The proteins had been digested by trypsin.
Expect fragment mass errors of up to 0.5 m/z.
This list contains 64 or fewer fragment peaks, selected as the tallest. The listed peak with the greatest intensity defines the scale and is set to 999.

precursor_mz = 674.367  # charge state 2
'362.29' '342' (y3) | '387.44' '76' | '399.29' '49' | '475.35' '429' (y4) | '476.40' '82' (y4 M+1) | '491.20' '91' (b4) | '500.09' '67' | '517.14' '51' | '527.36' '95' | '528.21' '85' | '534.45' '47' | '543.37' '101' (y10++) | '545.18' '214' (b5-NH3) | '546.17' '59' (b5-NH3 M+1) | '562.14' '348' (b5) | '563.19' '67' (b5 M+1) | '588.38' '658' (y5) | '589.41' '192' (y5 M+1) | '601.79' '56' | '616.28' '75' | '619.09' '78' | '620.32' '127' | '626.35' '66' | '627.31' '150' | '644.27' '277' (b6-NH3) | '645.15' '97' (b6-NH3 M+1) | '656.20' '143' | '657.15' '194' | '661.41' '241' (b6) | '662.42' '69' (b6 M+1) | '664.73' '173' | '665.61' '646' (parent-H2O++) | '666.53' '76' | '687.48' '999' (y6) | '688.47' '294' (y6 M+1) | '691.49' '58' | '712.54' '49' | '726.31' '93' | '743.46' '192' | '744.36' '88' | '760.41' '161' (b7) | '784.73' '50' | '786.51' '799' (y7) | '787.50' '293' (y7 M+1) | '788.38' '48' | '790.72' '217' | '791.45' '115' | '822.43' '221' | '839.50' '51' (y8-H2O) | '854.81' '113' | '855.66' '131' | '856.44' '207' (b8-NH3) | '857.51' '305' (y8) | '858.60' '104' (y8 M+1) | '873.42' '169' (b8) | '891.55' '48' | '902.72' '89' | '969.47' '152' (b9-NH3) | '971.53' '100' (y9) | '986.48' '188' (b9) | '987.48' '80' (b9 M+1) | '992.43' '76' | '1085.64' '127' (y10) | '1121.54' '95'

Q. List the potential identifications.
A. FDNNAVVLLNTK
Conf.: 99%

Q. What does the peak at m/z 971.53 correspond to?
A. m/z 971.53 corresponds to y9, i.e. the last 9 residues (NAVVLLNTK), charge 1+.

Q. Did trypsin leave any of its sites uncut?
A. It has none.

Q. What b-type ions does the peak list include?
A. b4, b5, b6, b7, b8 and b9.

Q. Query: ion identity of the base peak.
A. m/z 687.48 represents y6, namely the last 6 residues (VLLNTK), charge 1+.